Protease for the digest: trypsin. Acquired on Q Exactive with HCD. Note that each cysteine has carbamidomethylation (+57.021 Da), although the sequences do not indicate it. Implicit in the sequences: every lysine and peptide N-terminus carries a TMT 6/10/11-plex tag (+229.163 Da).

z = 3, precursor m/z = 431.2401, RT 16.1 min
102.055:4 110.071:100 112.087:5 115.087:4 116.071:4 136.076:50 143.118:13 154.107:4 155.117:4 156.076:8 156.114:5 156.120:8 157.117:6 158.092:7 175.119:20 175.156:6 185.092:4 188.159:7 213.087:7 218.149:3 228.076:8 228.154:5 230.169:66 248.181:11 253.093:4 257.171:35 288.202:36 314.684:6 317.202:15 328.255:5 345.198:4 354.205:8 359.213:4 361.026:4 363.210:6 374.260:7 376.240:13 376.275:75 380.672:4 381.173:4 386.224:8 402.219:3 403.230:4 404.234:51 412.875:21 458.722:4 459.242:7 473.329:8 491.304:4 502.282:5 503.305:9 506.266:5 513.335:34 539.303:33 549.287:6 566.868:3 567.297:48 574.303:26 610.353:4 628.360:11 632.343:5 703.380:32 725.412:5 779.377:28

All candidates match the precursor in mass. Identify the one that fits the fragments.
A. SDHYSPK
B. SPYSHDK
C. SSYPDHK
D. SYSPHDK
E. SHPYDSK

Result: C, SSYPDHK. In terms of matched b and y ions, the counts are 4 for A, 6 for B, 12 for C, 9 for D and 3 for E.

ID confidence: 99%
Identified fragments:
110.07  imm H
136.08  imm Y
185.09  int. PD-CO
213.09  int. PD
230.17  cleaved tag
253.09  int. DH
257.17  y2++
314.68  y3++
317.20  b1+
354.21  y4-H2O++
363.21  y4++
376.24  a2+
376.28  y1+
386.22  b2-H2O+
404.23  b2+
458.72  b6++
513.34  y2+
539.30  a3+
549.29  b3-H2O+
567.30  b3+
610.35  y3-H2O+
628.36  y3+
725.41  y4+
779.38  b5+